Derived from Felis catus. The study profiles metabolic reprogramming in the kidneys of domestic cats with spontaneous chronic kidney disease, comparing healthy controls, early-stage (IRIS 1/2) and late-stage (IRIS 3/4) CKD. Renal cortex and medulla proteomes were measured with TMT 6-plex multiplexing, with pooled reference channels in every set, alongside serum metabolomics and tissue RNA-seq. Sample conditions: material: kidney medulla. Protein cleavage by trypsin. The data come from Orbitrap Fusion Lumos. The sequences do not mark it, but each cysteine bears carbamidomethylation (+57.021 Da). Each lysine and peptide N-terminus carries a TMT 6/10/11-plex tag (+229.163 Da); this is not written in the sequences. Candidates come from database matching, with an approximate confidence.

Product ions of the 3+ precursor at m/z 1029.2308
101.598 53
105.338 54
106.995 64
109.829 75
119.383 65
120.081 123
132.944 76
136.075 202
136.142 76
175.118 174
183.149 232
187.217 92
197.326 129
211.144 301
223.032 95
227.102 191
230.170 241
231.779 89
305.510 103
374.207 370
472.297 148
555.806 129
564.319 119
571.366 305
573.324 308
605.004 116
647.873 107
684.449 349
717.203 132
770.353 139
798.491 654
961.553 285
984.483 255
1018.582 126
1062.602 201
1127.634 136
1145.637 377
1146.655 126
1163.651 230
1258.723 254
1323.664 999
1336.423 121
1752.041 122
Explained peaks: 175.118 is y1 +R | 770.353 is y7 | 984.483 is y9 +TI | 1323.664 is y12 +PEI | 472.297 is b2 +LE | 571.366 is b3 +V | 684.449 is b4 +L | 798.491 is b5 +N | 961.553 is b6 +Y | 1062.602 is b7 +T | 1163.651 is b8 +T | 1145.637 is b8-H2O | 1258.723 is b9-H2O | 183.149 is int(IP-CO) | 211.144 is int(IP) | 227.102 is int(PE) | 374.207 is int(PIY) | 136.075 is Y immonium | 230.170 is whole tag
Plausible peptides:
1) LEVLNYTTIPIYLPEITIGAHQSDR: 90%
Theoretical neutral mass: 3084.6698 Da
Error: +0.2 ppm
Cleavages seen: 11 of 24
Protein match: NADH dehydrogenase [ubiquinone] 1 alpha subcomplex subunit 10, mitochondrial (NDUFA10, A0ABI7X5N5)
Position in protein: 402-426
Precursor neutral mass: 3084.671 Da